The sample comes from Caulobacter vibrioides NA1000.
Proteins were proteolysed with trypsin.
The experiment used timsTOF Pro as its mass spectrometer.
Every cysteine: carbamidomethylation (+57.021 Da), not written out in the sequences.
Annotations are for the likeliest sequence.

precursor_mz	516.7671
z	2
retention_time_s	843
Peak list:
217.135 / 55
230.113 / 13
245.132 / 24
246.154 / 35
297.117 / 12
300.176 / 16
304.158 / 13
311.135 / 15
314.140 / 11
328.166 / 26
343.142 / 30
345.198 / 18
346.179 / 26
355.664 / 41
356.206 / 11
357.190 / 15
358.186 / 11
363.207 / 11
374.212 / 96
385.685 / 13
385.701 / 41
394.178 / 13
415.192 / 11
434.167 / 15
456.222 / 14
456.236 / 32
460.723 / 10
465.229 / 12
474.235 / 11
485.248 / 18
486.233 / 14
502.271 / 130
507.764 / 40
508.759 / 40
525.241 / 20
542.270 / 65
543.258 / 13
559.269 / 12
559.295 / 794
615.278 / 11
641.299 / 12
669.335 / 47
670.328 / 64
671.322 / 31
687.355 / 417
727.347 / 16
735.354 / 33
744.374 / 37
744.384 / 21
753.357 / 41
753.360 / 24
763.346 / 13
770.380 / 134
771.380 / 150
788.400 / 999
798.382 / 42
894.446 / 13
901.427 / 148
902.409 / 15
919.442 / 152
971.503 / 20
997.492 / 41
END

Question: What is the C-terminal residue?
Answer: Residue: arginine (R).

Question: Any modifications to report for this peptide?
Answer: None to report.

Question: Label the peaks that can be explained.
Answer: a2 (217.135) | internal TQ (230.113) | b2 (245.132) | y2 (246.154) | b3-H2O (328.166) | b3 (346.179) | y3-H2O (356.206) | y3-NH3 (357.190) | y3 (374.212) | y7-H2O++ (385.701) | internal TQGQ (415.192) | b4-H2O (456.222) | b4 (474.235) | y4-NH3 (485.248) | y4 (502.271) | parent-H2O++ (507.764) | y5-NH3 (542.270) | y5 (559.295) | b6-H2O (641.299) | y6-NH3 (670.328) | y6 (687.355) | y7-H2O (770.380) | y7-NH3 (771.380) | y7 (788.400) | y8-H2O (901.427) | y8-NH3 (902.409) | y8 (919.442)

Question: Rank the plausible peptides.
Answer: LMTQGQQAR (confidence 0.99)

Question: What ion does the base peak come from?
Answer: The peak at m/z 788.400 comes from y7, that is, the last 7 residues (TQGQQAR), charge 1+.

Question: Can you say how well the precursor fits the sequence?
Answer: Theoretical m/z 516.7664; mass error +1.4 ppm.

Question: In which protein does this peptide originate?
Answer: Riboflavin biosynthesis protein (CCNA_00740, A0A0H3C659), residues 73 to 81.

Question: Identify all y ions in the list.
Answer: y2, y3, y4, y5, y6, y7 and y8.